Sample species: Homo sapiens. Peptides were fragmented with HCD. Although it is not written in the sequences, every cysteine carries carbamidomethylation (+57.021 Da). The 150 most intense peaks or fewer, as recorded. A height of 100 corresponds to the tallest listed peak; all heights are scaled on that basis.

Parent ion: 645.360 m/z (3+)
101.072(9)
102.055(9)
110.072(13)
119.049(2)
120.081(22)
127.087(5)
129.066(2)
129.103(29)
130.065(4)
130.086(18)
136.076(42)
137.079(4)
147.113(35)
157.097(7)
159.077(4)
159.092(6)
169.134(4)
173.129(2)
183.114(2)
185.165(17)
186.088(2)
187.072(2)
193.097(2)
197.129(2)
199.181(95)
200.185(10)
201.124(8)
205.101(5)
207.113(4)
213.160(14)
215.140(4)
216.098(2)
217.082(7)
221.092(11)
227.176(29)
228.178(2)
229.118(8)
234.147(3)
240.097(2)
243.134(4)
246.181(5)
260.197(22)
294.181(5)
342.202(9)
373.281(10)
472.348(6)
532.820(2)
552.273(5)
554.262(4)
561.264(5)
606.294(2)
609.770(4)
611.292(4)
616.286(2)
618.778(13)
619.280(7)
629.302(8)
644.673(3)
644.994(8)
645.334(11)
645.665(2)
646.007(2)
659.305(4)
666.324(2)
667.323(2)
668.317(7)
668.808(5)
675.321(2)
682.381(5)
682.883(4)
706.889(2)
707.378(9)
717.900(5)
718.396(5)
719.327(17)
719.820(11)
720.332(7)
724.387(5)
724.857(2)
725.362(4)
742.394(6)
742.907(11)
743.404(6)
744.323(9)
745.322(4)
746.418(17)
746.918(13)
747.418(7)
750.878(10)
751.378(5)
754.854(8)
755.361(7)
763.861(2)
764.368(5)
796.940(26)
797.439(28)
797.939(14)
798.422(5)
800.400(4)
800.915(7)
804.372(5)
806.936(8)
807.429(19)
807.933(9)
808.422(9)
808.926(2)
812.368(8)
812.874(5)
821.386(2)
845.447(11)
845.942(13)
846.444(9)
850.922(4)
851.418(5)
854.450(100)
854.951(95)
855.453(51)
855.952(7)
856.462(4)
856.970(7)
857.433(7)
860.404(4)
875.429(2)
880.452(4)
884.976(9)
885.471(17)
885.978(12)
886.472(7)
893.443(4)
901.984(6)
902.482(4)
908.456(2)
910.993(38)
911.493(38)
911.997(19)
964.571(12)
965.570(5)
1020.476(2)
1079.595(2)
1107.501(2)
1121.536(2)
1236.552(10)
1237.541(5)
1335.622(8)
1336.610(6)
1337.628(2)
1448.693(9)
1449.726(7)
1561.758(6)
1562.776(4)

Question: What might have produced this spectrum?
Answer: ILDTGAAGRN[+0.9840]SYLEVLLK (0.99)

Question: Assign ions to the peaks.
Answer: y16++ 854.450, y16++ isotope 854.951, a2 199.181, y16++ 2nd isotope 855.453, Imm-Y 136.076, y17++ 910.993, y17++ isotope 911.493, y1 147.113, b2 227.176, y1-H2O 129.103, y15++ isotope 797.439, y15++ 796.940, y2 260.197, y17++ 2nd isotope 911.997, y1-NH3 130.086, y14++ 746.418, int VL-CO 185.165, b17-H2O++ 885.471, y15++ 2nd isotope 797.939, int VL 213.160, y16-H2O++ isotope 845.942, y14++ isotope 746.918, y8 964.571, b17-H2O++ isotope 885.978, y16-H2O++ 845.447, a2 isotope 200.185, y3 373.281, b3 342.202, Imm-E 102.055, int GA-CO 101.072, y16-H2O++ 2nd isotope 846.444, int LD-CO 201.124, int LD 229.118, y14++ 2nd isotope 747.418, int DT 217.082, y16++ 3rd isotope 855.952, b17-H2O++ 2nd isotope 886.472, y4 472.348, y17-H2O++ 901.984, y12++ 682.381, y13++ isotope 718.396, y13++ 717.900, y8 isotope 965.570, y12++ isotope 682.883, int LE 243.134, Imm-Y isotope 137.079, int TG 159.077, y17-H2O++ isotope 902.482, int LE-CO 215.140, b2 isotope 228.178, y9 1079.595, int GA 129.066

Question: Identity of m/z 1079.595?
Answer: Ion y9 is the peak at m/z 1079.595: the last 9 residues (NSYLEVLLK), charge 1+.

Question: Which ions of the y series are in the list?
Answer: y1, y2, y3, y4, y8, y9, y12, y13, y14, y15, y16 and y17.